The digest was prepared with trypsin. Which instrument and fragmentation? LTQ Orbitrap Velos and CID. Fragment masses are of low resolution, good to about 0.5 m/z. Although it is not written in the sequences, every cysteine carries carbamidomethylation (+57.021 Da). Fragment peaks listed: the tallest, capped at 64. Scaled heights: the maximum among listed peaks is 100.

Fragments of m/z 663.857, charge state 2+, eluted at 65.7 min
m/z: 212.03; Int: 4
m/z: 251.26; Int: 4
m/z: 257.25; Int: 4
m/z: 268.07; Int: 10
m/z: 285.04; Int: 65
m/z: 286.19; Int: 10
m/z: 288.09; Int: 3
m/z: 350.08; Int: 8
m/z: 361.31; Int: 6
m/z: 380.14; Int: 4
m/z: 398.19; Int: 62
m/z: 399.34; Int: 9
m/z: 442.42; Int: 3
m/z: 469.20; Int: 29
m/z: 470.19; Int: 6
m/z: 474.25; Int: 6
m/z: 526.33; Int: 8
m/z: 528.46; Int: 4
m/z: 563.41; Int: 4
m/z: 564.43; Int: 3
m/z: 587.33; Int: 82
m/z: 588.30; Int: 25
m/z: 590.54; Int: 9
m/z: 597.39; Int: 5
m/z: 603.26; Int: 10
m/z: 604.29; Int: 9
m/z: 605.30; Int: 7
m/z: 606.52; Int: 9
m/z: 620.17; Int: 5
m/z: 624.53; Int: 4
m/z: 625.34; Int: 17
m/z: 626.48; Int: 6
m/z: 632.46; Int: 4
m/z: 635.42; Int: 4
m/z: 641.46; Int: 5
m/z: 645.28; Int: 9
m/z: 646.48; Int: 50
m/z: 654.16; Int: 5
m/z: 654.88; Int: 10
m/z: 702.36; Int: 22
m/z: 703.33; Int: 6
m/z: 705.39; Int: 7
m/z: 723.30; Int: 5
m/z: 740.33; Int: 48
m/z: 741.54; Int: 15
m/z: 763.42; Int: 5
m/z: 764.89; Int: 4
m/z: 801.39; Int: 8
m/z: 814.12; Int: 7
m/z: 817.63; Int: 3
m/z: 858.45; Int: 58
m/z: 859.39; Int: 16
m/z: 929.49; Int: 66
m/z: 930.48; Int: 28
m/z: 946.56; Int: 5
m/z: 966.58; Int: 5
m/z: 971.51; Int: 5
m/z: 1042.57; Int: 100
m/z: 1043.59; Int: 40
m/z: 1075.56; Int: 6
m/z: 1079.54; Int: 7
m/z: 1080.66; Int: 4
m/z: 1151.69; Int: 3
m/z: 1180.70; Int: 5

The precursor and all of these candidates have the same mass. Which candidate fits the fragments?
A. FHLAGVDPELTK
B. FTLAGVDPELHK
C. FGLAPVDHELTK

FHLAGVDPELTK, listed as A.

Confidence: 99%
Peak assignments:
- 361.31: y3
- 587.33: y5
- 702.36: y6
- 801.39: y7
- 858.45: y8
- 929.49: y9
- 1042.57: y10
- 590.54: y11++
- 285.04: b2
- 398.19: b3
- 469.20: b4
- 526.33: b5
- 625.34: b6
- 740.33: b7
- 966.58: b9
- 1079.54: b10
- 1180.70: b11
- 268.07: b2-NH3
- 380.14: b3-H2O
- 257.25: a2
- 597.39: a6
- 654.88: precursor-H2O++
- 399.34: b3 isotope
- 470.19: b4 isotope
- 588.30: y5 isotope
- 626.48: b6 isotope
- 703.33: y6 isotope
- 859.39: y8 isotope
- 930.48: y9 isotope
- 1043.59: y10 isotope
- 1080.66: b10 isotope